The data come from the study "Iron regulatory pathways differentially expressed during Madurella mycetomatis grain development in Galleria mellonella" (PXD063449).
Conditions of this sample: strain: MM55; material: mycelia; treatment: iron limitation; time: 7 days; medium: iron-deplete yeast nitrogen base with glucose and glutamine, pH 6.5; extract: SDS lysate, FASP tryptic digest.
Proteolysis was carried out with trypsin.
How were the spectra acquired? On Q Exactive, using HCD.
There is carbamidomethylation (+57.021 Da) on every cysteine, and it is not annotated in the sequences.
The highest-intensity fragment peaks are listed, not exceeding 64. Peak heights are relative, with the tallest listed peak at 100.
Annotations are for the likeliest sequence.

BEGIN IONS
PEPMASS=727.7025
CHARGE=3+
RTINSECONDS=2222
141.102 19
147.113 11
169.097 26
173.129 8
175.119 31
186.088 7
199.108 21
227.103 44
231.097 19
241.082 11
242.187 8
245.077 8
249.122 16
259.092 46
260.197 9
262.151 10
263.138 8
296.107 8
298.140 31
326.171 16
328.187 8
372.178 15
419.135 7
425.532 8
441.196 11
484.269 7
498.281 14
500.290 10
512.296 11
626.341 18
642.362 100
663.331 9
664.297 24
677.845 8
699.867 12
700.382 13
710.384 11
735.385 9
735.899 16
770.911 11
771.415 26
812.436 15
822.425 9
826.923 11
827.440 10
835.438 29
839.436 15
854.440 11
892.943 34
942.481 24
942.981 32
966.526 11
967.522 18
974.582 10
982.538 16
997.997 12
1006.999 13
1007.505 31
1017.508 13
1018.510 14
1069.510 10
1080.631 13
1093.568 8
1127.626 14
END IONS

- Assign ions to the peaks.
  175.12 (y1 +R), 500.29 (y10++), 1127.63 (y11 +Q), 642.36 (y13++ +GV), 699.87 (y14++ +D), 735.39 (y15++ +A), 770.91 (y16++ +A), 835.44 (y17++ +E), 892.94 (y18++ +D), 942.48 (y19++ +V), 1007.00 (y20++ +E), 169.10 (b2 +AP), 298.14 (b3 +E), 498.28 (y4-NH3), 626.34 (y6-NH3), 812.44 (y8-NH3), 982.54 (y10-NH3), 826.92 (y17-NH3++), 998.00 (y20-H2O++), 141.10 (a2), 186.09 (internal-QG), 199.11 (internal-PE-CO), 227.10 (internal-PE), 245.08 (internal-DE), 326.17 (internal-PEV), 441.20 (internal-PEVD), 942.98 (y19++ iso1), 1007.51 (y20++ iso1)

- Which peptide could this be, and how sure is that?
  APEVDEAADGVQGLSVGAPSRR
Conf.: 0.99